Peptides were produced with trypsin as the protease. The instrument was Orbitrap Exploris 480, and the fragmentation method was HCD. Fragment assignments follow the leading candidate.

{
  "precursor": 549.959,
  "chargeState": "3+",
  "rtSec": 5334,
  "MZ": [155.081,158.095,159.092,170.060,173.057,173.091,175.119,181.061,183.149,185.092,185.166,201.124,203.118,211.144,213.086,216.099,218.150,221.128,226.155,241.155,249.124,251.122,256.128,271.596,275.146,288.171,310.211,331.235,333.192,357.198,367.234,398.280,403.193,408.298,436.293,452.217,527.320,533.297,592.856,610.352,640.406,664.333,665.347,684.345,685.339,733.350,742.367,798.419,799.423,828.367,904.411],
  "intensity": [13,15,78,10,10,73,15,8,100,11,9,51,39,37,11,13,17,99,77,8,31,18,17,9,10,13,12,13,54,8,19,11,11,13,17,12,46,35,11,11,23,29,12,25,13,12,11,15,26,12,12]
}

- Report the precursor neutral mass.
  The expression (m/z − 1.00728) × 3 evaluates to 1646.855 Da.

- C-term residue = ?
  K, that is, lysine.

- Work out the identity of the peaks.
  218.150 y2; 331.235 y3; 533.297 y5; 664.333 y6; 398.280 b4; 527.320 b5; 640.406 b6; 201.124 y2-NH3; 904.411 y8-NH3; 452.217 y8-H2O^2; 742.367 b14-H2O^2

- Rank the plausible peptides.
    KGVLEISQEMSDLAK (0.99)

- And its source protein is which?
  Acetyltransferase component of pyruvate dehydrogenase complex (aceF, Q1LP43), residues 441 to 455.